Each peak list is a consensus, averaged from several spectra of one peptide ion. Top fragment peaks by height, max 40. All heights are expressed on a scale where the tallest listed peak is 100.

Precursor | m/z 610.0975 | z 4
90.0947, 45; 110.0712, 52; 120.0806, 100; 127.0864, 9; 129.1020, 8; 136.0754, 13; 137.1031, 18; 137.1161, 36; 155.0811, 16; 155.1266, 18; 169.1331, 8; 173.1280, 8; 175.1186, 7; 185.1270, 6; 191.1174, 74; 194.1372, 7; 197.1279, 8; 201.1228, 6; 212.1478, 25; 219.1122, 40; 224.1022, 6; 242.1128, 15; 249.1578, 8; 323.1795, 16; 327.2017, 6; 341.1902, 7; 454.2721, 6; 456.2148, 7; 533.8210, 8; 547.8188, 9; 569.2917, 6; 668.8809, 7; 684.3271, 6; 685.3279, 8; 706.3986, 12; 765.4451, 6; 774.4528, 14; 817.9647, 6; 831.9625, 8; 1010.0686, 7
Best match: AFLPGSLVDVRPVR[Label:13C(6)15N(4)]DTLHLEGK[Label:13C(6)15N(2)] (low)
Matched peaks:
y1 155.1266
y2 212.1478
y3 341.1902
y4 454.2721
b2 219.1122
y1-H2O 137.1161
y2-H2O 194.1372
y3-H2O 323.1795
a2 191.1174
int. PG-CO 127.0864
int. PG 155.0811
int. PV-CO 169.1331
int. SL-CO 173.1280
int. PV 197.1279
int. SL 201.1228
int. PGS-H2O 224.1022
int. PGS 242.1128
int. PGSLVD 569.2917
immonium H 110.0712
immonium F 120.0806

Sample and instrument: Sample organism: Escherichia coli. Precursors were fragmented using HCD.